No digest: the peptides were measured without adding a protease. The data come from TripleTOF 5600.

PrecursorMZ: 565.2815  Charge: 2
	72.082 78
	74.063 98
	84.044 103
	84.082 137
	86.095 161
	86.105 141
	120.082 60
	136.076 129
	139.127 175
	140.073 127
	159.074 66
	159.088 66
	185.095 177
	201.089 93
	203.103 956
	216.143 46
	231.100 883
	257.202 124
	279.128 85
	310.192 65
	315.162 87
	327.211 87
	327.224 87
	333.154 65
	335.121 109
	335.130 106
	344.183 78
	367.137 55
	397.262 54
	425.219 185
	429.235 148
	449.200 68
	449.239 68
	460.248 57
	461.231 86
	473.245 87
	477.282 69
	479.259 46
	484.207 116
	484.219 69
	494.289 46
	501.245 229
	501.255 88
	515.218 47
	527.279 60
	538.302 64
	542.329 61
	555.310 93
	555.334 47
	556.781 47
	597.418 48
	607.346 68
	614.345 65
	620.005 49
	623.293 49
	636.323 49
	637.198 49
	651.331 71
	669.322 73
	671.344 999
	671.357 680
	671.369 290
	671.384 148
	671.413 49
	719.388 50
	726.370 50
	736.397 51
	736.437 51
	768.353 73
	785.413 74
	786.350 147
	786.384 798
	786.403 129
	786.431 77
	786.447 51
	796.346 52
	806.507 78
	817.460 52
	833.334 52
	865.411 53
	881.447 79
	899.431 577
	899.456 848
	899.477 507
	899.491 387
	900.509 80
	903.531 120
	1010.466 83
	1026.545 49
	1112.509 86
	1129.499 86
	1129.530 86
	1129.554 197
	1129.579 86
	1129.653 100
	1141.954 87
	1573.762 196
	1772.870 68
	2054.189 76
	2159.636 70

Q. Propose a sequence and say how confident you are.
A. TELDGLRYY [99%]

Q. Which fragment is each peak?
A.
84.044,Imm-E-18
86.095,Imm-L/I
136.076,Imm-Y
203.103,a2
231.100,b2
344.183,b3
484.219,y3-17
501.245,y3
671.357,y5
768.353,y6-18
785.413,b7
786.384,y6
881.447,y7-18
899.456,y7
1129.554,p

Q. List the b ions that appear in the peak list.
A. b2, b3 and b7.

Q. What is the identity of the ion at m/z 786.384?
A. m/z 786.384 = y6; the last 6 residues (DGLRYY), charge 1+.

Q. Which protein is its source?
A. 3-hydroxyanthranilate 3,4-dioxygenase (HAAO, P46952), residues 111 to 119.